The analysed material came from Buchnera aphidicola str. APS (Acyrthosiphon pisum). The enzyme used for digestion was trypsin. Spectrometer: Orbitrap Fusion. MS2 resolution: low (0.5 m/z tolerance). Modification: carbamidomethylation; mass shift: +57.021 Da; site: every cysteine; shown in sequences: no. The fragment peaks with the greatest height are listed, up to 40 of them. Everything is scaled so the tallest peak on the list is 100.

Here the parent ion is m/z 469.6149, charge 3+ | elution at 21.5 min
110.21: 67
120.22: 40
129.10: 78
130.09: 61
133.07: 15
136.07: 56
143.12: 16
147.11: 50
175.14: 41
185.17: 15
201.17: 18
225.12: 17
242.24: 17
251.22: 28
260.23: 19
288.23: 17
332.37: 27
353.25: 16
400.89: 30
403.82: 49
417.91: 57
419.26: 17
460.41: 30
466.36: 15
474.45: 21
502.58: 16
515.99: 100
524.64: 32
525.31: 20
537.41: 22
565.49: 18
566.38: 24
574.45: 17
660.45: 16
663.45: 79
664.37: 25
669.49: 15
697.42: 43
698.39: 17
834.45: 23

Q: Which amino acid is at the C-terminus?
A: K = lysine.

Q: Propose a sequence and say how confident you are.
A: RPVLACHITVLK
Confidence: 99%

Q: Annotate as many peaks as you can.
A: 147.11 [y1+], 260.23 [y2+], 460.41 [y4+], 353.25 [b3+], 466.36 [b4+], 537.41 [b5+], 697.42 [b6+], 834.45 [b7+], 417.91 [b7++], 474.45 [b8++], 524.64 [b9++], 574.45 [b10++], 242.24 [y2-H2O+], 515.99 [b9-H2O++], 565.49 [b10-H2O++], 129.10 [a1+ or y1-H2O+], 110.21 [immonium H], 698.39 [b6+ isotope]

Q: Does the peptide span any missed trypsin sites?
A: None were missed.

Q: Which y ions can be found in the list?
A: y1, y2 and y4.